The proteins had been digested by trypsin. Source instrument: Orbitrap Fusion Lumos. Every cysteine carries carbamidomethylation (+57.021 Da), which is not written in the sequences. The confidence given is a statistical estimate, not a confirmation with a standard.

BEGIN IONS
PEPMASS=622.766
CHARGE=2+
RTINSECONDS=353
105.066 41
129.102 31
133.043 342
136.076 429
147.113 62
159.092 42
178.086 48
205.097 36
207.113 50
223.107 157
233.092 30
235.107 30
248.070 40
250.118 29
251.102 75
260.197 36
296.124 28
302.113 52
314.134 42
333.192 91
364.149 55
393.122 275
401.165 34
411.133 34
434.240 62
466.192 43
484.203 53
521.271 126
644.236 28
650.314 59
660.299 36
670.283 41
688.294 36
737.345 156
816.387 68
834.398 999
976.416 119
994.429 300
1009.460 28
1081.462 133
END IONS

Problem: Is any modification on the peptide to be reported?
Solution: Negative.

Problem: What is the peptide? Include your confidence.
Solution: YSCPSESTWK
Est. probability: 99%

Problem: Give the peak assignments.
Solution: 147.113 y1; 333.192 y2; 434.240 y3; 521.271 y4; 650.314 y5; 737.345 y6; 834.398 y7; 994.429 y8; 1081.462 y9; 251.102 b2; 411.133 b3; 129.102 y1-H2O; 816.387 y7-H2O; 976.416 y8-H2O; 233.092 b2-H2O; 393.122 b3-H2O; 223.107 a2; 248.070 int. SC; 296.124 int. PSE-H2O; 314.134 int. PSE; 401.165 int. PSES; 688.294 int. PSESTW; 133.043 imm C(cam); 136.076 imm Y; 159.092 imm W

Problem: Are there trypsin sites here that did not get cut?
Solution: Missed cleavages: none.

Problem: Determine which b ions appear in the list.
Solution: b2 and b3.

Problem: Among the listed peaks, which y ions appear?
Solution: y1, y2, y3, y4, y5, y6, y7, y8 and y9.